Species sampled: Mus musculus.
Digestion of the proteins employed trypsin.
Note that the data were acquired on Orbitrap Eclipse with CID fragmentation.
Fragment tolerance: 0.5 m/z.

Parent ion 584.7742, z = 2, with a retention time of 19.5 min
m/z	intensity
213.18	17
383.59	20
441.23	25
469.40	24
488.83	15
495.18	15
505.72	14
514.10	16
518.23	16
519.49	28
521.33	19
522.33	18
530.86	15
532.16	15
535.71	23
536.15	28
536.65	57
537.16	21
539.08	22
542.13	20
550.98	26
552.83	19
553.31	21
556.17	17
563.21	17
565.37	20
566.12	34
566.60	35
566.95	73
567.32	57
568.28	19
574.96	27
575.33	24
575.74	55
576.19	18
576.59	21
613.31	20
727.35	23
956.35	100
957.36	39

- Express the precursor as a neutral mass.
  (m/z − 1.00728) × 2 = 1167.534 Da.

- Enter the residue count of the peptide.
  It has 10 residues.

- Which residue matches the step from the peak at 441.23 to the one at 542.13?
  A gap of 100.90 fits threonine (T), residue mass 101.05.

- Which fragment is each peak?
  y3 +YCR 441.23, y4 +T 542.13, y5 +A 613.31, y6 +N 727.35, y8 +ND 956.35, b2 +IV 213.18, b5 +NDN 556.17, parent-H2O^2 575.74, y8 isotope 957.36

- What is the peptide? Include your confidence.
  IVNDNATYCR [99%]

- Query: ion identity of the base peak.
  That's y8 at m/z 956.35, in other words the last 8 residues (NDNATYCR), charge 1+.

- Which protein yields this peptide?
  Nucleolar protein 56 (Nop56, Q9D6Z1), residues 203 to 212.

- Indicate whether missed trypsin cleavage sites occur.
  Count: 0.